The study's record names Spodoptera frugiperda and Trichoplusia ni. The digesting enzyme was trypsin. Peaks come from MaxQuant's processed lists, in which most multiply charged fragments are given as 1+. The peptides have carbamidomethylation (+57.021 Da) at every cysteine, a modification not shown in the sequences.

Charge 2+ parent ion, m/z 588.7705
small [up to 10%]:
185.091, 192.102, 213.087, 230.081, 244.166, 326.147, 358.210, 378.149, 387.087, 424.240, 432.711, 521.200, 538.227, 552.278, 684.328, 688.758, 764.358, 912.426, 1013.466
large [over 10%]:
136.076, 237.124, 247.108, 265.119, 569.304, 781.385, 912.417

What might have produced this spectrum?
#1 YTMPDPNNPK - 99%

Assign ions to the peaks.
136.076 is immonium Y, 185.091 is PD-CO internal, 213.087 is PD internal, 237.124 is a2+, 244.166 is y2+, 247.108 is b2-H2O+, 265.119 is b2+, 326.147 is PNN internal, 358.210 is y3+, 378.149 is b3-H2O+, 538.227 is PDPNN internal, 552.278 is y5-NH3+, 569.304 is y5+, 684.328 is y6+, 764.358 is y7-NH3+, 781.385 is y7+, 912.426 is y8+, 1013.466 is y9+

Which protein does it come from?
Aspartate--tRNA ligase, cytoplasmic (LOC118279989, A0A9R0E3J0, Spodoptera frugiperda), residues 436 to 445 (other genes whose proteins hold it: 3).